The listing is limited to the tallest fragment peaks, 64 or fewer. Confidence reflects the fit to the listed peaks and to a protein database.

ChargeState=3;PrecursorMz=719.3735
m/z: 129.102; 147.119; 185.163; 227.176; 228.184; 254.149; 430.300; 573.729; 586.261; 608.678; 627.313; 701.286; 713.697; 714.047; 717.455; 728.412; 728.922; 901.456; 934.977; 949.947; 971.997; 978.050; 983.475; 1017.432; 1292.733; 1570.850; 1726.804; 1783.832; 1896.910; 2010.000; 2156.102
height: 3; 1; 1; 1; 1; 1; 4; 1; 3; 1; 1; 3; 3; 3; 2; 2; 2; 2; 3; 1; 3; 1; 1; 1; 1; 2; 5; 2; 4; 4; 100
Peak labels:
129.102: y1-H2O
430.300: y4
586.261: b6
701.286: b7
713.697: precursor-NH3^3
728.412: y13^2
934.977: y17-NH3^2
971.997: y18^2
1570.850: y14
1726.804: b16
1783.832: b17
1896.910: b18
2010.000: b19
2156.102: precursor
Ranked matches:
1) GRGEADDSLNRLAQQDGLLK [90%]
Modified residues: none
Theoretical neutral mass: 2155.0982 Da
Error: +0.2 ppm
Share of listed intensity explained: 86%
Cleavages seen: 7 of 19
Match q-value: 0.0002
Neutral mass: 2155.099 Da

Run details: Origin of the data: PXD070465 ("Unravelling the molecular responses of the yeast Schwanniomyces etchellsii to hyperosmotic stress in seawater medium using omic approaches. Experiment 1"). Recorded for this sample: organism: Schwanniomyces etchellsii; strain: CECT 11406; material: yeast cells. Protein digestion was performed with trypsin. Spectra from TripleTOF 6600+.